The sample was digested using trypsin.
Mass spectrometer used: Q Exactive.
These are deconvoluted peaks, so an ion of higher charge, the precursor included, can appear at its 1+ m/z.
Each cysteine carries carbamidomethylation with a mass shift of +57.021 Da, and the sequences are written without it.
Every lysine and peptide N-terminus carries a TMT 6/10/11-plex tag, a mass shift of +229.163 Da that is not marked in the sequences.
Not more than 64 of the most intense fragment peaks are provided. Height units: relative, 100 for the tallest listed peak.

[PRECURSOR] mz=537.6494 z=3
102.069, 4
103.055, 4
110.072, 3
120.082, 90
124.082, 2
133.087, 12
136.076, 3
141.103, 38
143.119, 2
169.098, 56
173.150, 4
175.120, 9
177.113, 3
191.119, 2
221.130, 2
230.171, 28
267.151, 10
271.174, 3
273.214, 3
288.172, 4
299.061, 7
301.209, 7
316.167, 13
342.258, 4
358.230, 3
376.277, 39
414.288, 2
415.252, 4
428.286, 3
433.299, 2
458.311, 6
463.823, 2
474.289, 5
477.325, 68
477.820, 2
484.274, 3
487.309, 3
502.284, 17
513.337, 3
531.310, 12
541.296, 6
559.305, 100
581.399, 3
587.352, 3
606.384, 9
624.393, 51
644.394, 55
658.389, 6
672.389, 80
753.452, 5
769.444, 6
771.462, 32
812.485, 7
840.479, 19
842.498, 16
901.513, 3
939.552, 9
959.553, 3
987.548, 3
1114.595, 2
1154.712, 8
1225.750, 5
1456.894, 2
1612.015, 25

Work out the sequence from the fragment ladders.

The precursor at m/z 537.6494 with charge 3+ has a neutral mass of 1609.926 Da.

y-ion series, C-terminus onward, starting at 19.018 (water plus a proton):
y1 376.277: +357.259 = K(+229.16)
y2 477.325: +101.048 = T
y3 624.393: +147.068 = F
y4 771.462: +147.069 = F
y5 842.498: +71.036 = A
y6 939.552: +97.054 = P
What remains between the final y ion and the whole peptide (MH+)? 671.38 = an open gap

b ladder from the N-terminus, baseline proton = 1.007:
b1 301.209: +300.202 = A with the terminal +229.16
b2 358.230: +57.021 = G
b3 415.252: +57.022 = G
b4 502.284: +87.032 = S
b5 559.305: +57.021 = G
b6 672.389: +113.084 = L/I
b7 769.444: +97.055 = P
b8 840.479: +71.035 = A
b9 987.548: +147.069 = F
(MH+ - H2O) less the final b ion: 605.38 = an open gap

Assigned peptide AGGSGIPAFFTK, theoretical mass 1609.923 Da. The steps do not tell L from I, so the letters chosen there are not shown by the ladders.

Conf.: 99%
Labelled peaks: b5+ (559.305), immonium F (120.082), b6+ (672.389), y2+ (477.325), internal PA (169.098), a6+ (644.394), y3+ (624.393), y1+ (376.277), internal PA-CO (141.103), y4+ (771.462), whole tag (230.171), b8+ (840.479), b4+ (502.284), y5+ (842.498), internal PAF (316.167), a5+ (531.310), y6+ (939.552), y3-H2O+ (606.384), b1+ (301.209), a8+ (812.485), b5-H2O+ (541.296), b7+ (769.444), y4-H2O+ (753.452), a4+ (474.289), b3+ (415.252), a1+ (273.214), b4-H2O+ (484.274), b2+ (358.230), b9+ (987.548), a9+ (959.553)